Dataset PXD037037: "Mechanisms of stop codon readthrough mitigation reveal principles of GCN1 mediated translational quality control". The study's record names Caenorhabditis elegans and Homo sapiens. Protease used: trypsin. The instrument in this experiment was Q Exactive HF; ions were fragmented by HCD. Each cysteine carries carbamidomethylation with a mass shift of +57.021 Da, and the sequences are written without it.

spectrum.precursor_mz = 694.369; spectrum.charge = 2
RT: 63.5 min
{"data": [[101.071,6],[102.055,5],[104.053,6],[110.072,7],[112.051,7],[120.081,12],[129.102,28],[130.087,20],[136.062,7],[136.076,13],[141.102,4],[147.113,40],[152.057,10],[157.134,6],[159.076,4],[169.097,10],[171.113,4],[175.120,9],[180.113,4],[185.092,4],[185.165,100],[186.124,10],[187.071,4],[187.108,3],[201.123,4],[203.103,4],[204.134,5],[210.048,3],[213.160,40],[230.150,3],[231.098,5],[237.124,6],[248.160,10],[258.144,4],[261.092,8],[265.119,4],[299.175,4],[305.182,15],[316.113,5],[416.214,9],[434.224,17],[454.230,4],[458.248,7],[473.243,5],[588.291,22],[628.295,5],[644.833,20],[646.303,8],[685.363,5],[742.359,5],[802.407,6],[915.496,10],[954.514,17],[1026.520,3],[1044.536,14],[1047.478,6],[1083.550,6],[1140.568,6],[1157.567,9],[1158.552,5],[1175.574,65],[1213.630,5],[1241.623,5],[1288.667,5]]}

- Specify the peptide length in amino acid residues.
  It has 12 residues.

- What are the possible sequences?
  VIMEIRPDEGTK (prob. 99%)

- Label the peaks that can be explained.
  imm E: 102.055
imm M: 104.053
y1-H2O: 129.102
y1-NH3: 130.087
y1: 147.113
int GT: 159.076
a2: 185.165
int EG: 187.071
b2: 213.160
y2-H2O: 230.150
y2: 248.160
int ME: 261.092
y3: 305.182
y4-H2O: 416.214
y4: 434.224
y8++: 458.248
b4: 473.243
y10++: 588.291
y6-H2O: 628.295
y11++: 644.833
y6: 646.303
prec-H2O++: 685.363
y7: 802.407
y8: 915.496
b8: 954.514
y9-H2O: 1026.520
y9: 1044.536
b9: 1083.550
b10: 1140.568
y10-H2O: 1157.567
y10-NH3: 1158.552
y10: 1175.574
a11: 1213.630
b11: 1241.623
y11: 1288.667

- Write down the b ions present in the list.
  b2, b4, b8, b9, b10 and b11.